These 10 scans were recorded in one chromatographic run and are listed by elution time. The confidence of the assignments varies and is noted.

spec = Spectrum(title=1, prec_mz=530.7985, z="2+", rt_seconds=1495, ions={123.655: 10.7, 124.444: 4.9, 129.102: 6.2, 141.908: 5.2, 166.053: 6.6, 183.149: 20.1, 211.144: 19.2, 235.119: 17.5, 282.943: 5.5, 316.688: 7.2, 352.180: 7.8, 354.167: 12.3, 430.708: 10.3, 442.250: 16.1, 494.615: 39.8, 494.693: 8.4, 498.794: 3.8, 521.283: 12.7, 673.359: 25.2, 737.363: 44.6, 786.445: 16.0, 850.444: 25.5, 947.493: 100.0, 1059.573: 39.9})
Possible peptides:
1. LPLTDKARM[Oxidation] (prob. 99%)
Calculated mass: 1059.5747 Da
Matched intensity: 59%
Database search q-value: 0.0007
Interpreted peaks: 166.053 -> y1; 183.149 -> a2; 211.144 -> b2; 498.794 -> parent-64(2+); 521.283 -> y4; 673.359 -> y6-64; 737.363 -> y6; 786.445 -> y7-64; 850.444 -> y7; 947.493 -> y8

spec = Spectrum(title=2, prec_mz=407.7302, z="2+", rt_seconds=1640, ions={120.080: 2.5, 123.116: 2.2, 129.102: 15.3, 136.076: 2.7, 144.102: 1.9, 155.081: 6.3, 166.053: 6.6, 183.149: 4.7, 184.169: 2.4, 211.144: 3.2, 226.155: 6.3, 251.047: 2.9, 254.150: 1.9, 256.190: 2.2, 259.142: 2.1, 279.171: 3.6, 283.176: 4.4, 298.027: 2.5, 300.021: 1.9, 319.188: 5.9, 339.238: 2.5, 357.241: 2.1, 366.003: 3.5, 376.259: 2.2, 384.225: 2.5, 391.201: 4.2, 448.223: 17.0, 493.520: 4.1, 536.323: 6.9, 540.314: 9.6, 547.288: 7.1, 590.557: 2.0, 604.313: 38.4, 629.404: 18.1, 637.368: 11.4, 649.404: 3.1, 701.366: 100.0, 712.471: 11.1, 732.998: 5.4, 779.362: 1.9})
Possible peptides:
1. LPGVGPKM[Oxidation] (prob. 99%)
Calculated mass: 813.4419 Da
Matched intensity: 70%
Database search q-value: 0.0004
Interpreted peaks: 155.081 -> internal PG; 166.053 -> y1; 183.149 -> a2; 211.144 -> b2; 226.155 -> internal PK; 254.150 -> internal PGV; 283.176 -> internal GPK; 384.225 -> y4-64; 391.201 -> y3; 448.223 -> y4; 536.323 -> internal PGVGPK; 540.314 -> y6-64; 547.288 -> y5; 604.313 -> y6; 637.368 -> y7-64; 649.404 -> b7; 701.366 -> y7

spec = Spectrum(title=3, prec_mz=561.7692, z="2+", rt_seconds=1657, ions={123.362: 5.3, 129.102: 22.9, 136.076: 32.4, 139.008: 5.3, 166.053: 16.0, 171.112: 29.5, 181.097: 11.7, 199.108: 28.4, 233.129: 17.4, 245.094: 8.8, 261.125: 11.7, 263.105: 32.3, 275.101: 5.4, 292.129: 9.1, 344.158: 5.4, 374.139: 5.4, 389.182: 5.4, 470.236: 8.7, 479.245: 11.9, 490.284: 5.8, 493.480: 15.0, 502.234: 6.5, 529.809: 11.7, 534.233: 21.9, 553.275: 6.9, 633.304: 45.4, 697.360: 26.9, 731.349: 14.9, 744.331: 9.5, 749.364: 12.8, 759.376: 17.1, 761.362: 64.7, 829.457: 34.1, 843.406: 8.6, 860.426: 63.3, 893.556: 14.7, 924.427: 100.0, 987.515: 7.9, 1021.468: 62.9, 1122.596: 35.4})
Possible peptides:
1. TPYQVRDPM[Oxidation] (prob. 99%)
Calculated mass: 1121.5175 Da
Matched intensity: 76%
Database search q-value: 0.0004
Interpreted peaks: 136.076 -> immonium Y; 166.053 -> y1; 171.112 -> a2; 181.097 -> b2-18; 199.108 -> b2; 233.129 -> internal PY-28; 245.094 -> y2-18; 261.125 -> internal PY; 263.105 -> y2; 292.129 -> internal YQ; 344.158 -> b3-18; 389.182 -> internal PYQ; 470.236 -> b8-18(2+); 479.245 -> b8(2+); 502.234 -> y8-18(2+); 534.233 -> y4; 633.304 -> y5; 697.360 -> y6-64; 744.331 -> y6-17; 759.376 -> internal PYQVRD; 761.362 -> y6; 843.406 -> b7-17; 860.426 -> b7; 924.427 -> y7; 1021.468 -> y8

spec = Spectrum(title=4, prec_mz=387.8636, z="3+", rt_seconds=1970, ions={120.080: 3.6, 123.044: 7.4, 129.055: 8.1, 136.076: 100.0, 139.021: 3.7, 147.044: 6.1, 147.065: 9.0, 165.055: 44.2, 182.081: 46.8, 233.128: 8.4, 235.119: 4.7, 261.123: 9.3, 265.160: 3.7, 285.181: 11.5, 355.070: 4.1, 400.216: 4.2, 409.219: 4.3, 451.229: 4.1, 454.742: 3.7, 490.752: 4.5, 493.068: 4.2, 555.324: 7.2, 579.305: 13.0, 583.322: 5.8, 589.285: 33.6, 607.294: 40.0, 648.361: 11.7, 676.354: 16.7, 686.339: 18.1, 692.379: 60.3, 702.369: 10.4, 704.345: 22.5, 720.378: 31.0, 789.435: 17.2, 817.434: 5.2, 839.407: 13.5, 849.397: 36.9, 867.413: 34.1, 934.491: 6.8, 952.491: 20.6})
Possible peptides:
1. YPHDRPTLY (prob. 90%)
Calculated mass: 1160.5615 Da
Matched intensity: 38%
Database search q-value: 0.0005
Interpreted peaks: 136.076 -> immonium Y; 182.081 -> y1; 233.128 -> a2; 261.123 -> b2; 451.229 -> y7(2+); 490.752 -> b8(2+); 704.345 -> internal PHDRPT; 849.397 -> b7-18; 867.413 -> b7

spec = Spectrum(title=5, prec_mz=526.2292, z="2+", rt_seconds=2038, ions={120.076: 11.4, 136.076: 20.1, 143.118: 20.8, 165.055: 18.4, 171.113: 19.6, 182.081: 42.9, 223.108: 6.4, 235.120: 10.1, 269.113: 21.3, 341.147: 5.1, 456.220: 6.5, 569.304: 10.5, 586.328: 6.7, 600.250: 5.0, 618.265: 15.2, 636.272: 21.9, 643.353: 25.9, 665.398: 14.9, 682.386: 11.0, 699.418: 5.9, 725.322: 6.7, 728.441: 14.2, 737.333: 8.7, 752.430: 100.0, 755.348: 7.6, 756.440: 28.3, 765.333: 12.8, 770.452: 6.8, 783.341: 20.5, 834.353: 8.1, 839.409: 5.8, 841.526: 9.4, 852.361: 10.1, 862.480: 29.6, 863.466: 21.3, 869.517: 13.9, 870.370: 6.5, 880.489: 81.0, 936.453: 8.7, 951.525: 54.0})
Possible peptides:
1. HPQDSAFSY (prob. 99%)
Calculated mass: 1050.4407 Da
Matched intensity: 26%
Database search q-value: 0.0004
Interpreted peaks: 136.076 -> immonium Y; 182.081 -> y1; 235.120 -> b2; 269.113 -> y2; 341.147 -> internal PQD; 618.265 -> b6-18; 636.272 -> b6; 755.348 -> a7; 765.333 -> b7-18; 783.341 -> b7; 852.361 -> b8-18; 870.370 -> b8

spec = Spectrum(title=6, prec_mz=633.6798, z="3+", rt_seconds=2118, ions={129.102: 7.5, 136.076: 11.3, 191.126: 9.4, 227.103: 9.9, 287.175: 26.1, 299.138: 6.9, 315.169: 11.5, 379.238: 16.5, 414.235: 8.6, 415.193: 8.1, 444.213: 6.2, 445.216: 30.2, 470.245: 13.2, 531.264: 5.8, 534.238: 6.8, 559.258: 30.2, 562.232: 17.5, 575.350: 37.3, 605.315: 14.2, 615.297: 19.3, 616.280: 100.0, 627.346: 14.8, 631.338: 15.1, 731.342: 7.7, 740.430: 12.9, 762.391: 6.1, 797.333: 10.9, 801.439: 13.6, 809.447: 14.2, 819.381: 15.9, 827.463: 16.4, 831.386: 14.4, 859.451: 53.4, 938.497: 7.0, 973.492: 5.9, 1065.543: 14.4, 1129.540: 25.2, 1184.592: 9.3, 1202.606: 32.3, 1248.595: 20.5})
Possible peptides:
1. SPKNTVISVNPSTKLQEG (prob. 90%)
Calculated mass: 1898.0109 Da
Matched intensity: 19%
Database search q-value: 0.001
Interpreted peaks: 414.235 -> b8(2+); 627.346 -> b6; 740.430 -> b7; 762.391 -> y7; 809.447 -> b8-18; 827.463 -> b8; 859.451 -> y8; 973.492 -> y9
Another precursor seems to contribute: HPVRDPVHM[Oxidation]Y, 2+, precursor 633.81. Ions: 605.315 -> b5; 801.439 -> b7; 938.497 -> b8; 1129.540 -> y9

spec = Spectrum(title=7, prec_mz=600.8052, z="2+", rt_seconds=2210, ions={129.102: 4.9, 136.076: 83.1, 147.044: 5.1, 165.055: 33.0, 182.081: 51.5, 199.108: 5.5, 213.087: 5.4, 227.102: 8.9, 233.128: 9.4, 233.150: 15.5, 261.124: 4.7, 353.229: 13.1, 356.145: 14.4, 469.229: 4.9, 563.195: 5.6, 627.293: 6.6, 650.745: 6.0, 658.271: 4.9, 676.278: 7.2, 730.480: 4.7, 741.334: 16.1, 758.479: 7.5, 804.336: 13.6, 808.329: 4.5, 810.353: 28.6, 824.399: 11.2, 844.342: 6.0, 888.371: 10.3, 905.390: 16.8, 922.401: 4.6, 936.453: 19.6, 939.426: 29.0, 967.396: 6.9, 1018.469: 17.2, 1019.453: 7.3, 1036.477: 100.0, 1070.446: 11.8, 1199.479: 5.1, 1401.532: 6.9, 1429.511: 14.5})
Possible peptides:
1. RPVPDNQEVF (prob. 60%)
2. anything else (prob. 40%)
Interpreted peaks: 353.229 -> b3; 936.453 -> b8

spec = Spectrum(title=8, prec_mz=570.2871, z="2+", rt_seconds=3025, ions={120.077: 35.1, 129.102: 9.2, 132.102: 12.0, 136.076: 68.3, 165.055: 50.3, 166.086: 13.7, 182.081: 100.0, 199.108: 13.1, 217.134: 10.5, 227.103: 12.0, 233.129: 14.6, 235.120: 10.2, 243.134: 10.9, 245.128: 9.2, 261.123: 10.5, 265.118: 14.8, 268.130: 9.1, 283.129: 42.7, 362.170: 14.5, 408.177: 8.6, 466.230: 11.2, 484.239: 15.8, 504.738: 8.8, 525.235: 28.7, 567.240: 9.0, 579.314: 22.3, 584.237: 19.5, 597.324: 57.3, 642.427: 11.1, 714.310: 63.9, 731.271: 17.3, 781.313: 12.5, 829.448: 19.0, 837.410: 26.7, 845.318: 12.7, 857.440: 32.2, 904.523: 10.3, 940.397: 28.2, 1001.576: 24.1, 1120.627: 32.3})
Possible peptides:
1. IPTSPTPYTY (prob. 90%)
Calculated mass: 1138.5546 Da
Matched intensity: 45%
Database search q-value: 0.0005
Interpreted peaks: 136.076 -> immonium Y; 182.081 -> y1; 265.118 -> y2-18; 283.129 -> y2; 362.170 -> internal TPY; 484.239 -> internal PTSPT; 525.235 -> y4-18; 579.314 -> b6-18; 597.324 -> b6; 829.448 -> a8; 857.440 -> b8

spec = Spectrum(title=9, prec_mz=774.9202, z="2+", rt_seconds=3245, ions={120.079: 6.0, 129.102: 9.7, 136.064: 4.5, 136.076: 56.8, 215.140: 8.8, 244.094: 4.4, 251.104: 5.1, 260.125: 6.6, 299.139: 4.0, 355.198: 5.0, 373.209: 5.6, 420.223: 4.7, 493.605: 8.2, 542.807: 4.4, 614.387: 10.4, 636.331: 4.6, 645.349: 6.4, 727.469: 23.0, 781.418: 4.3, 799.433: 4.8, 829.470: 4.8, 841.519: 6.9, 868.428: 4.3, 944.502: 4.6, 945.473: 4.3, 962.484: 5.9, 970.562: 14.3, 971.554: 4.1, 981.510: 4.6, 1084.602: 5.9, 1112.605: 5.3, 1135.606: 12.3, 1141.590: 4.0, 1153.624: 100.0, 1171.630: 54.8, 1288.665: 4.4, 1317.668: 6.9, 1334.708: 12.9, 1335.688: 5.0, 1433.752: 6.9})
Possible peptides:
1. TGTIKLLNENSYVP (prob. 99%)
Calculated mass: 1547.8195 Da
Matched intensity: 75%
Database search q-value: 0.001
Interpreted peaks: 136.076 -> immonium Y; 215.140 -> y2; 244.094 -> internal NE; 251.104 -> internal SY; 260.125 -> b3; 355.198 -> b4-18; 373.209 -> b4; 542.807 -> b10(2+); 614.387 -> b6; 645.349 -> y11(2+); 727.469 -> b7; 841.519 -> b8; 970.562 -> b9; 1084.602 -> b10; 1153.624 -> b11-18; 1171.630 -> b11; 1317.668 -> b12-17; 1334.708 -> b12; 1433.752 -> b13

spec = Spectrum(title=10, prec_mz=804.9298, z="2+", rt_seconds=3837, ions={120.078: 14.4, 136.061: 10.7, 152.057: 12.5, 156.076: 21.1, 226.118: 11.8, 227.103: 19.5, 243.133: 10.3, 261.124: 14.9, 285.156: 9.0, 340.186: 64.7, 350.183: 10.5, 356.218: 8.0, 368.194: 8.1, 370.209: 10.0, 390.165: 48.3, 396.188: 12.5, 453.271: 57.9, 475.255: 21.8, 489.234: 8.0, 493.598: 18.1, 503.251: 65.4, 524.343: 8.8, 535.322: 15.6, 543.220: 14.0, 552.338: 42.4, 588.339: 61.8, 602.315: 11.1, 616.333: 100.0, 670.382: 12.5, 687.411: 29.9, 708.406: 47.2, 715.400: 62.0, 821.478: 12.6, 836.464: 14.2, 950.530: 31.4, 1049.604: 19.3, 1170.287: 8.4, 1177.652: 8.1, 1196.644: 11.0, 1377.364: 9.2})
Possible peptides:
1. QNGIM[Oxidation]VELPQLTIH (prob. 99%)
Calculated mass: 1607.8341 Da
Matched intensity: 18%
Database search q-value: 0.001
Interpreted peaks: 156.076 -> y1; 370.209 -> y3; 396.188 -> b4-17; 543.220 -> b5-17; 708.406 -> y6; 821.478 -> y7; 950.530 -> y8; 1049.604 -> y9; 1196.644 -> y10

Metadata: Species sampled: Homo sapiens. The sample: strain: C1R.B*35:01; material: B-lymphoblastoid cells; genotype: transfected with HLA-B*35:01; treatment: uninfected; extract: HLA class I peptides immunopurified with W6/32 antibody; fraction: pool 4. Proteolytic digestion was not part of the sample preparation. The spectra were recorded on Q Exactive.